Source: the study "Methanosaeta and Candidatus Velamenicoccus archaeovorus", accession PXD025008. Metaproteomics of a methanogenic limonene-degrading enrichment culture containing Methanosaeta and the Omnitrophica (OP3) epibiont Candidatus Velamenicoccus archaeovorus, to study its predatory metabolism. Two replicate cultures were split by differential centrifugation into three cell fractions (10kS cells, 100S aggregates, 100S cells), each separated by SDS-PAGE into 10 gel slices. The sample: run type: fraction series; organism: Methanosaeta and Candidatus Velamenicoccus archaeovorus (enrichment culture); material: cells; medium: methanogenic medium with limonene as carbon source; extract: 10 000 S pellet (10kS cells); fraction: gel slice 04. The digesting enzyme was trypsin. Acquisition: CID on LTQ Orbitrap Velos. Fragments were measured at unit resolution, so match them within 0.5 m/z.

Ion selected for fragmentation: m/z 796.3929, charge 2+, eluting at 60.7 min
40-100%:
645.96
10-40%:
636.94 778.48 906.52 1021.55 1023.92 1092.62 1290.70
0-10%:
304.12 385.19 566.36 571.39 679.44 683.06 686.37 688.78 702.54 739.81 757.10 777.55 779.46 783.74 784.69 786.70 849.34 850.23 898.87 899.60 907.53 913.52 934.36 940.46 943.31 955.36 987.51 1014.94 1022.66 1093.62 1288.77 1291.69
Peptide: MGIPTAN[+0.9840]GAVLFDER (almost certain, 99%)
Modified residues: deamidation on N7 | Formula: C69H110N18O23S | Precursor mass error: +0.0 ppm | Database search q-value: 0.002 | Precursor neutral mass: 1590.771 Da | Order taken from the database: M1-G2, P4-T5, G8-A9, F12-D13, E14-R15
Fragment matches: 304.12: y2, 566.36: y4, 679.44: y5, 778.48: y6, 906.52: y8, 1021.55: y9, 1092.62: y10, 1290.70: y12, 645.96: y12^2, 702.54: y13^2, 571.39: b6, 686.37: b7, 913.52: b10, 1288.77: b13, 636.94: y12-H2O^2, 779.46: y6 13C, 907.53: y8 13C, 1022.66: y9 13C, 1093.62: y10 13C, 1291.69: y12 13C